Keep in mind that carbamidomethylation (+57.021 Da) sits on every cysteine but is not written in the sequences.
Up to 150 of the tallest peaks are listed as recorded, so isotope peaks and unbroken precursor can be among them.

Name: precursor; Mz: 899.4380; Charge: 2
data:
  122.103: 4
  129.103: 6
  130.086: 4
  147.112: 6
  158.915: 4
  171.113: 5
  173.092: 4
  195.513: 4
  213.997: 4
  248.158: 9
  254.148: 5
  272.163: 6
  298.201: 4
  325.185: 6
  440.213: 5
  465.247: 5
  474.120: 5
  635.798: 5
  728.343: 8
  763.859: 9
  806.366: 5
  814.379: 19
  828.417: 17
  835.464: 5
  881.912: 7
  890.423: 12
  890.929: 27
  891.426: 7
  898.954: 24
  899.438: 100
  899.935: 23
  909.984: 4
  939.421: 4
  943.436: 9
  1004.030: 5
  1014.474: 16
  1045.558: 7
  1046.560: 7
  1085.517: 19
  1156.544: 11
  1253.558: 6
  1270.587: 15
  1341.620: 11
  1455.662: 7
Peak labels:
- y1 +K, 147.112
- y2 +T, 248.158
- y7, 828.417
- y8 +D, 943.436
- y9 +A, 1014.474
- y10 +A, 1085.517
- y11 +A, 1156.544
- y12 +N, 1270.587
- y12++, 635.798
- y13 +A, 1341.620
- y14 +N, 1455.662
- y14++, 728.343
- y15++ +A, 763.859
- y16++ +T, 814.379
- b2 +GL, 171.113
- b3 +T, 272.163
- y1-H2O, 129.103
- y1-NH3, 130.086
- y12-NH3, 1253.558
- b3-H2O, 254.148
- b4-H2O, 325.185
- b5-NH3, 440.213
- prec-H2O++, 890.423
- prec-NH3++, 890.929
- internal-TA, 173.092
- prec-NH3++ 13C, 891.426
Peptide call: GLTANANAAADHEQSVTK [confident, 99%]
Elemental formula: C73H120N24O29
Theoretical neutral mass: 1796.8653 Da
Matched intensity: 53%
Backbone bonds with an ion: 12 of 17
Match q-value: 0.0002
Taxon: Marchantia polymorpha
Order taken from the database: G1-L2, H12-V16

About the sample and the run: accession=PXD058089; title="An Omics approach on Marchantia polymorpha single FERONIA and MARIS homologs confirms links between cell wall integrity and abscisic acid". Derived from Marchantia polymorpha. Sample conditions: run type: fraction series; material: thallus with rhizoids; pooled conditions: Tak-1, Tak-2, Mpfer-1, Mpmri-1; extract: strong cation exchange fractionation; fraction: SCX fraction 6. Protease: trypsin. The peptide ions were fragmented by HCD; the mass spectrometer was Q Exactive Plus.